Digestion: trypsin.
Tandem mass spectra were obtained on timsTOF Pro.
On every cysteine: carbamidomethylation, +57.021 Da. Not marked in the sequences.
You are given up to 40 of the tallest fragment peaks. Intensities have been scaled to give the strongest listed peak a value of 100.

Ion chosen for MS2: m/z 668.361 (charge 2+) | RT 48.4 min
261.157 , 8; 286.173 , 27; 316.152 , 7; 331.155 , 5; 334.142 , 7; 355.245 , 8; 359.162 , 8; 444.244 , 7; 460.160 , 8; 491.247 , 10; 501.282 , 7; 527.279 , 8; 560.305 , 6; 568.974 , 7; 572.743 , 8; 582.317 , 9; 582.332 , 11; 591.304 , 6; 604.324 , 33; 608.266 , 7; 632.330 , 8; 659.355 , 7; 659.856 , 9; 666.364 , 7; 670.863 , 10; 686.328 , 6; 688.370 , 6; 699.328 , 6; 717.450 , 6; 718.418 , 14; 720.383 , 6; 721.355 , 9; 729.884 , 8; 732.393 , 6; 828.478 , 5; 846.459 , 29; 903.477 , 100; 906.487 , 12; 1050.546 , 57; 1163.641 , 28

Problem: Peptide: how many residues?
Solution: 13 amino acid residues.

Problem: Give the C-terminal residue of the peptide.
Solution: It is lysine (K).

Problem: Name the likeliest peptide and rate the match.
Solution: TAIFGELLSDAAK (0.99)

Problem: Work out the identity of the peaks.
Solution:
491.247: y(5)
604.324: y(6) +L
846.459: y(8) +EL
903.477: y(9) +G
1050.546: y(10) +F
1163.641: y(11) +I
582.317: y(11)++
286.173: b(3) +TAI
732.393: b(7)
659.355: precursor-H2O++
659.856: precursor-NH3++
261.157: internal IF
316.152: internal LSD
334.142: internal FGE

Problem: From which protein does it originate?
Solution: Aerobic-type carbon monoxide dehydrogenase, large subunit CoxL (CCNA_00021, A0A0H3C4A2), residues 171 to 183.

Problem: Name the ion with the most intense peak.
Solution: m/z 903.477 is assigned as y(9), that is, the last 9 residues (GELLSDAAK), charge 1+.